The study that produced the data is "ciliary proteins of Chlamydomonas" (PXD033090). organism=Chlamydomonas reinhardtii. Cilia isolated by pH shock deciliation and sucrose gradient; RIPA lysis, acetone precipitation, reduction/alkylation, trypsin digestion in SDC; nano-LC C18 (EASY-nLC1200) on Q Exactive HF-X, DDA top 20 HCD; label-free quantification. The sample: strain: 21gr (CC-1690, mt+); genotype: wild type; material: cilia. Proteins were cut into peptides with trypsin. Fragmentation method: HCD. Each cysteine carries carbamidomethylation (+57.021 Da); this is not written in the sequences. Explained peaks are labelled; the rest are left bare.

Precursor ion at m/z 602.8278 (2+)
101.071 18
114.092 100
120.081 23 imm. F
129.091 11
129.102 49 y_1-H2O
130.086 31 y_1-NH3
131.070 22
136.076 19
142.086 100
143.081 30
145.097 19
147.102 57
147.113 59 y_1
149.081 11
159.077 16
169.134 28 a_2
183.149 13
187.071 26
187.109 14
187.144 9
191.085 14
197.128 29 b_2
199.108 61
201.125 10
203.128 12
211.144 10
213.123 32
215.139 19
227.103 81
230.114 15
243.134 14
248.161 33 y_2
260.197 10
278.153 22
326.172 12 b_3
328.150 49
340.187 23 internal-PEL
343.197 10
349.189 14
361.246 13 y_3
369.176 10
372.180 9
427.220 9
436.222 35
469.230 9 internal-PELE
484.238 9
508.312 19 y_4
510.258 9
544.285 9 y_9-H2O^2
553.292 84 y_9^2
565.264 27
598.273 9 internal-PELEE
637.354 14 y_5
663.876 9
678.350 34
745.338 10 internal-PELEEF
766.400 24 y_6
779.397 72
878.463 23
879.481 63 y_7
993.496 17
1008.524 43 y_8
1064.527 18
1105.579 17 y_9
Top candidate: VPELEEFLTK 0.99
Modified residues: none
Elemental formula: C56H89N11O18
Theoretical neutral mass: 1203.6387 Da
Intensity explained: 35%
Bond coverage: 9 of 9
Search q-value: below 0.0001
Precursor neutral mass: 1203.641 Da